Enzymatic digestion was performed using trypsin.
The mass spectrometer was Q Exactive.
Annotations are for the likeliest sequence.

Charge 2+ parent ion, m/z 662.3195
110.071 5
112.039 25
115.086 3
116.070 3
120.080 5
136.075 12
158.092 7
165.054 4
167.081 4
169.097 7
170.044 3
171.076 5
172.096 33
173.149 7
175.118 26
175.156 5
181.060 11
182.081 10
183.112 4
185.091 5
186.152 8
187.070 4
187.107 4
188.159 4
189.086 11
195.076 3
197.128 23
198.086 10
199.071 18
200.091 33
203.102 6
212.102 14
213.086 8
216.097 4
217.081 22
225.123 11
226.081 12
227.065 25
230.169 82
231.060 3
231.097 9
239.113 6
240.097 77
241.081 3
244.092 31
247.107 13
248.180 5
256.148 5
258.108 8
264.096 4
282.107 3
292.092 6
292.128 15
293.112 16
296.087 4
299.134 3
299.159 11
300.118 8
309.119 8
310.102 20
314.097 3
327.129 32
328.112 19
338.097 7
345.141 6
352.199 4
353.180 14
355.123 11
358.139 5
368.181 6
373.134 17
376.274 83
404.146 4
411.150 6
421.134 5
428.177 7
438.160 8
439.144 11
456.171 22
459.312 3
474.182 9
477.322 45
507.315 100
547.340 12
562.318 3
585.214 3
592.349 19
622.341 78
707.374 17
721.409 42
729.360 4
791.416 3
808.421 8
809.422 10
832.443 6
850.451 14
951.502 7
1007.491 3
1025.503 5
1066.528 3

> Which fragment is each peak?
376.27 = y1 +K(tmt) | 507.32 = y2 +M | 622.34 = y3 +D | 721.41 = y4 +V | 850.45 = y5 +E | 951.50 = y6 +T | 1066.53 = y7 +D | 258.11 = b2 +(ac)-SQ | 373.13 = b3 +D | 474.18 = b4 +T | 352.20 = y4-H2O^2 | 832.44 = y5-H2O | 240.10 = b2-H2O | 241.08 = b2-NH3 | 355.12 = b3-H2O | 456.17 = b4-H2O | 585.21 = b5-H2O | 345.14 = a3 | 230.17 = intact tag

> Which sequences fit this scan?
- (ac)-SQDTEVDMK(tmt) (confidence 0.99)

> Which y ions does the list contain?
y1, y2, y3, y4, y5, y6 and y7.